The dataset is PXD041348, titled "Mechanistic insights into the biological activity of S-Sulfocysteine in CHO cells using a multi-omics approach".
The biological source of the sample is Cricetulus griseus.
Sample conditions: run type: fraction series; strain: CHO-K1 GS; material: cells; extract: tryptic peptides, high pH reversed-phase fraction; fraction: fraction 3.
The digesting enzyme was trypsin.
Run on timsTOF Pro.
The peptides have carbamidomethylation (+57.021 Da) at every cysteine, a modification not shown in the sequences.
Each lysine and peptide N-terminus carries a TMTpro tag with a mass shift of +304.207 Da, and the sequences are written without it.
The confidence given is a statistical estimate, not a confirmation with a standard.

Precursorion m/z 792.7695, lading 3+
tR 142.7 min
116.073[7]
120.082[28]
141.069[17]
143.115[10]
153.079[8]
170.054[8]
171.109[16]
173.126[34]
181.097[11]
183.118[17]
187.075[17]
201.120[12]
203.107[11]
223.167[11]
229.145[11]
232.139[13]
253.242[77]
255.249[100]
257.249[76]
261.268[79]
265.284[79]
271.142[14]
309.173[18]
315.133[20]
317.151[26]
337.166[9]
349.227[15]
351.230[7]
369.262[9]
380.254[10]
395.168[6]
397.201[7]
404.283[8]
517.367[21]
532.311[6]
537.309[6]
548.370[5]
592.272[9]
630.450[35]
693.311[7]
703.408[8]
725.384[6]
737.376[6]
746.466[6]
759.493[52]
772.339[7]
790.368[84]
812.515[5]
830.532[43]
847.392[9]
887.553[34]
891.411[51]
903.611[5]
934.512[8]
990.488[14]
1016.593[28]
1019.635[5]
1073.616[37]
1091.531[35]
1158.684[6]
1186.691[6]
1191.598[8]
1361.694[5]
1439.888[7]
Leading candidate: VLLEAGEGLVTVTPTTGSDGR (0.99)
Modifications: only the fixed ones
Formula: C96[13C]7H175N25[15N]2O36
Theoretical neutral mass: 2375.2869 Da
Error: -0.1 ppm
Matched intensity: 36%
Bond coverage: 16 of 20
Observed mass: 2375.287 Da
Residues whose order the peaks leave open: T16-D19, G20-R21
Peak annotations:
y8	790.368
b4	759.493
y9	891.411
b5	830.532
b8	1073.616
y11	1091.531
b3	630.450
b6	887.553
b7	1016.593
b2	517.367
y10	990.488
y2	232.139
y6	592.272
b1	404.283
y7	693.311
b9	1186.691
b5-H2O	812.515